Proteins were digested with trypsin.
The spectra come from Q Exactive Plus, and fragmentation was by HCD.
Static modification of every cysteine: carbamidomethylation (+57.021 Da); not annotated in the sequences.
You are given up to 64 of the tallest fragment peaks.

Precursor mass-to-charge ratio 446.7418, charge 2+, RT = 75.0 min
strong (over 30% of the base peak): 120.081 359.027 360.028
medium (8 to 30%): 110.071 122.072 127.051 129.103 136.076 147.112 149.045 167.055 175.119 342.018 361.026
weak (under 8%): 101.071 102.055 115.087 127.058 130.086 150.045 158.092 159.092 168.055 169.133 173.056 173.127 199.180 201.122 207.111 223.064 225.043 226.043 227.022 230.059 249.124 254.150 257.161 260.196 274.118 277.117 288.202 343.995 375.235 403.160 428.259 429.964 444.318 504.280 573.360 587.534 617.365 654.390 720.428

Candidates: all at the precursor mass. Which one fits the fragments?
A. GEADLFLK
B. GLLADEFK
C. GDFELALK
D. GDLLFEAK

Best fit: C

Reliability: confident
Identified fragments: 147.112 is y1; 260.196 is y2; 444.318 is y4; 573.360 is y5; 720.428 is y6; 173.056 is b2; 129.103 is y1-H2O; 130.086 is y1-NH3; 102.055 is imm. E; 120.081 is imm. F